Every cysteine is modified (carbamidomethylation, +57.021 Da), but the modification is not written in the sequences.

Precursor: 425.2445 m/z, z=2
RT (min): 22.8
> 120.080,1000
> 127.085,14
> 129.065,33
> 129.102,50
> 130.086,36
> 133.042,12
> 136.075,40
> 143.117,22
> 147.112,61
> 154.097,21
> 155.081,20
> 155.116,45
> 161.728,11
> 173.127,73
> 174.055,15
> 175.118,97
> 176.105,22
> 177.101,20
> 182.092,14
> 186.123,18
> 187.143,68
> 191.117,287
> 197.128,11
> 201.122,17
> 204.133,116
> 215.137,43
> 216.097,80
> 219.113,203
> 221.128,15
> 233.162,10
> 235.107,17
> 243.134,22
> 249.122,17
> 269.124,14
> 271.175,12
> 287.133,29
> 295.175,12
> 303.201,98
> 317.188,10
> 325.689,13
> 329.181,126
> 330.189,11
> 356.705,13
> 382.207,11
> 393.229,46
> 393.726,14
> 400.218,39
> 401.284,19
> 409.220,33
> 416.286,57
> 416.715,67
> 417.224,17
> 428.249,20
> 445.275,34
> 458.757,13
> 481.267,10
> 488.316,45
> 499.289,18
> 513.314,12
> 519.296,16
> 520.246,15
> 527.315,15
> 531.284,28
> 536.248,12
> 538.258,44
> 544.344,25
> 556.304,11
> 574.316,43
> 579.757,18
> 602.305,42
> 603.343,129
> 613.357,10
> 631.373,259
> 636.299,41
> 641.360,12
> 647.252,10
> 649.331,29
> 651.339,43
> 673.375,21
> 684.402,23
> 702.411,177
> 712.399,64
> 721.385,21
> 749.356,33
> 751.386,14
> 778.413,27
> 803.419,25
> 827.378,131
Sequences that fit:
1. FASQLVGK, probability 99%
Bond coverage: 7 of 7 | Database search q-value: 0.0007
Peak annotations: immonium F (120.080); y1-H2O (129.102); y1-NH3 (130.086); y1 (147.112); y2-H2O (186.123); a2 (191.117); y2 (204.133); internal-SQ (216.097); b2 (219.113); internal-ASQ-H2O (269.124); internal-ASQ (287.133); y3 (303.201); internal-SQL (329.181); internal-ASQL (400.218); y4 (416.286); internal-SQLV (428.249); y5-NH3 (527.315); y5 (544.344); y6-H2O (613.357); y6 (631.373); y7-H2O (684.402); y7 (702.411)

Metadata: Material from Caenorhabditis elegans was analysed. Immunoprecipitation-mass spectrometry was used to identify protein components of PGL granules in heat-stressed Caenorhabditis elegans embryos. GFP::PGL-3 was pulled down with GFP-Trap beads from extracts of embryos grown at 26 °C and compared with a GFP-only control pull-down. Conditions of this sample: material: embryos; treatment: heat stress (26 °C); extract: GFP-Trap immunoprecipitation. Protease for the digest: trypsin. Acquisition details: instrument Orbitrap Exploris 480, fragmentation HCD.